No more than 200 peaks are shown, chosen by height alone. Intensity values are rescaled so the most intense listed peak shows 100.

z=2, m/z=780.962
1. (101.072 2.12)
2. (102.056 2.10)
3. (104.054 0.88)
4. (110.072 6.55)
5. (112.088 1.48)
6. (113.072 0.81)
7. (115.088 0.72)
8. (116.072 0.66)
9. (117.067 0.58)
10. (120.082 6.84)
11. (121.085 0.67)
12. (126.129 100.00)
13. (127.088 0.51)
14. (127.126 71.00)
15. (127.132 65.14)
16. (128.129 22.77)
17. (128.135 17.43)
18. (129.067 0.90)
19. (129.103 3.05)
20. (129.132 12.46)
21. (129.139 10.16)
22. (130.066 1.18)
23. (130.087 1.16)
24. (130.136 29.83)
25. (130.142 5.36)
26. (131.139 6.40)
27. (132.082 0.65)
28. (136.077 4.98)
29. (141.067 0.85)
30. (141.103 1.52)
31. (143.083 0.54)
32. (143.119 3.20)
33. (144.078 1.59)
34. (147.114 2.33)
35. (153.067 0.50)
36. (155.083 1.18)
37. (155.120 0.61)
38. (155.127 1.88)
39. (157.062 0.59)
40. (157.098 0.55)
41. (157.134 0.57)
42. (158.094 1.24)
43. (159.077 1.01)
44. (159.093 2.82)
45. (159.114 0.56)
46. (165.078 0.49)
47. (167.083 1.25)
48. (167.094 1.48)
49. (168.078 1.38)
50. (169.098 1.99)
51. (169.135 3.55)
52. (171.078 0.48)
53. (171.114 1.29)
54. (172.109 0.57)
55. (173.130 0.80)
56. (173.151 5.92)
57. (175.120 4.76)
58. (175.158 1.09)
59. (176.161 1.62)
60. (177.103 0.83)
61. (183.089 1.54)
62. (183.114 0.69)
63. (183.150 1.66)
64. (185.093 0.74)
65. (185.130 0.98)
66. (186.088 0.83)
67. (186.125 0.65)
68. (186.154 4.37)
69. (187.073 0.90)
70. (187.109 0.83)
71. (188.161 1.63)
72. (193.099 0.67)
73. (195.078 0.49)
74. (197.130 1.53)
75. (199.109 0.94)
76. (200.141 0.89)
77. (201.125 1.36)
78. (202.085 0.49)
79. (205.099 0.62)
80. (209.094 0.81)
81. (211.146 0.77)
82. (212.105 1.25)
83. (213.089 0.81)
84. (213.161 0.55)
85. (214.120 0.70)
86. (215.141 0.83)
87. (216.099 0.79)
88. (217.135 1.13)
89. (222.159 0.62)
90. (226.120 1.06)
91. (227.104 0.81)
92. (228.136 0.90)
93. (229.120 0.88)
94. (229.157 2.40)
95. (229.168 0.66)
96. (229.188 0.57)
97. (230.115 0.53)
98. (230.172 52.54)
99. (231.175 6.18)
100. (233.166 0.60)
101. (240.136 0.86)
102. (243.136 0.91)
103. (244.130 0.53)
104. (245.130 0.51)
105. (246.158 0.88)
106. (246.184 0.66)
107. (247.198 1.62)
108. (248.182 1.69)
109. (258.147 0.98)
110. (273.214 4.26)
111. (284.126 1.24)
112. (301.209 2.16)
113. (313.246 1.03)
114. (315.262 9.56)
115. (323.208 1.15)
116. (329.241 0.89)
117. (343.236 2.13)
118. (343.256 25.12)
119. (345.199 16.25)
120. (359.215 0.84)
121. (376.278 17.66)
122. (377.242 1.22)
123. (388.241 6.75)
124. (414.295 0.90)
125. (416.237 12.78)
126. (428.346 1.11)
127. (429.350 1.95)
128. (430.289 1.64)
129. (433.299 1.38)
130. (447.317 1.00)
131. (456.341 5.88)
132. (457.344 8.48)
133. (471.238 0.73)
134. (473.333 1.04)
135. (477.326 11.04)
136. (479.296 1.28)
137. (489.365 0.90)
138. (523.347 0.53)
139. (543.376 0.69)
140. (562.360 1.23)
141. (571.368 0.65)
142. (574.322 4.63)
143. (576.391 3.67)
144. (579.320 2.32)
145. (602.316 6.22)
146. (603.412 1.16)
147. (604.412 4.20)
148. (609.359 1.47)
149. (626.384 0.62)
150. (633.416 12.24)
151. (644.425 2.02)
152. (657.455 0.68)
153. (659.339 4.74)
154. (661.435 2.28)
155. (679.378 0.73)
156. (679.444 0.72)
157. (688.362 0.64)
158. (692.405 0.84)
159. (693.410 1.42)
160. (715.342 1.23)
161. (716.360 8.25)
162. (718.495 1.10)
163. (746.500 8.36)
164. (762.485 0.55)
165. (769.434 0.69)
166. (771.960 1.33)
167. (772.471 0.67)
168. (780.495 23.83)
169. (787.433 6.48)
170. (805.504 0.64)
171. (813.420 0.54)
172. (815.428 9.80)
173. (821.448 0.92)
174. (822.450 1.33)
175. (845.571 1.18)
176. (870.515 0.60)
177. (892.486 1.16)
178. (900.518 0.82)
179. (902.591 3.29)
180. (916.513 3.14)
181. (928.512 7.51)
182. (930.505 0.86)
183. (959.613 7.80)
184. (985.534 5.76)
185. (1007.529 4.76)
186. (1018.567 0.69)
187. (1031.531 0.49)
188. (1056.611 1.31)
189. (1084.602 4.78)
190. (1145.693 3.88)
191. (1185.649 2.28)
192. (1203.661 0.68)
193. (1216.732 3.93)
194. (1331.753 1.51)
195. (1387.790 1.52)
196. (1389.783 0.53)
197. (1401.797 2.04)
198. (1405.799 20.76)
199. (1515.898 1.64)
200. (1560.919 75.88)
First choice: [TMT6plex]-DAWGGVLGVTK[TMT6plex]
Assignment confidence: 0.99
Theoretical neutral mass: 1559.9077 Da | Bond coverage: 10 of 10 | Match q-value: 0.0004 | Organism: Cupriavidus necator
What each peak is:
126.129	tag reporter
1560.919	prec
127.126	tag reporter
127.132	tag reporter
230.172	cleaved tag
130.136	tag reporter
128.129	tag reporter
376.278	y1
128.135	tag reporter
345.199	b1
416.237	b2
129.132	tag reporter
633.416	y4
477.326	y2
129.139	tag reporter
815.428	b6
746.500	y5
716.360	b5
959.613	y8
928.512	b7
388.241	a2
787.433	a6
131.139	tag reporter
602.316	b3
231.175	cleaved tag 13C
985.534	b8
130.142	tag reporter
1084.602	b9
659.339	b4
574.322	a3
1216.732	y10
1145.693	y9
576.391	y3
902.591	y7
159.093	immonium W
1185.649	b10
771.960	prec-H2O^2+
1056.611	a9
845.571	y6
258.147	int(GVT)
240.136	int(GVT-H2O)
900.518	a7
214.120	int(GGV)
688.362	a5

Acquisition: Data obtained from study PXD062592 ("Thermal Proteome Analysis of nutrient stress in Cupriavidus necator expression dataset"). Derived from Cupriavidus necator H16. Peptides were produced with trypsin as the protease. Data acquired on Q Exactive. The peak lists were processed by MaxQuant, which moves fragments of known charge to their 1+ m/z.